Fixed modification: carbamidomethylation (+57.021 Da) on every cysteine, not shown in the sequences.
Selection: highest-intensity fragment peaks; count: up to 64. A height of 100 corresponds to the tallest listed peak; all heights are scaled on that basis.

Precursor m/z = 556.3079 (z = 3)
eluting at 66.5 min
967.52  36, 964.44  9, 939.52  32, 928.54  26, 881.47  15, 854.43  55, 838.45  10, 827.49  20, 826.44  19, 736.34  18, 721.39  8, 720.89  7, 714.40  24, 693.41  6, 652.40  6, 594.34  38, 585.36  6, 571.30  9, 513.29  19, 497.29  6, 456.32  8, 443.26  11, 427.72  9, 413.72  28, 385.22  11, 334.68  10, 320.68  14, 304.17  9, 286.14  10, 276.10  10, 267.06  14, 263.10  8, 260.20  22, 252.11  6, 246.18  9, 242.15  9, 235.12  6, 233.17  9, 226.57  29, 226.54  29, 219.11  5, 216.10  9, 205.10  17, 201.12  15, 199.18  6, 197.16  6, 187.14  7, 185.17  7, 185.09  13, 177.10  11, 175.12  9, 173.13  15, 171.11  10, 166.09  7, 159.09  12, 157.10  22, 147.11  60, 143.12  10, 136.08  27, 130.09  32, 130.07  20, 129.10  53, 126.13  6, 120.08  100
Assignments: 147.11 y1+ +K, 246.18 y2+ +V, 497.29 y4+ +HN, 594.34 y5+ +P, 693.41 y6+ +V, 881.47 y8+ +GM, 205.10 b2+ +FG, 304.17 b3+ +V, 129.10 y1-H2O+, 130.09 y1-NH3+, 177.10 a2+, 120.08 F immonium
Peptide call: FGVIQQLGMVPHNVK (99%)
Modified residues: none
Formula: C76H123N21O19S
Calculated monoisotopic mass: 1665.9025 Da
Mass error: -0.4 ppm
Matched intensity: 32%
Bond coverage: 8 of 14
Protein's organism: Fervidobacterium pennivorans
Measured neutral mass: 1665.902 Da

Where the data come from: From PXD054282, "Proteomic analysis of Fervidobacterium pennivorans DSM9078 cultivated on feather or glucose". Sample: Fervidobacterium pennivorans DSM 9078. Proteolysis was carried out with trypsin. The instrument used was Orbitrap Exploris 480.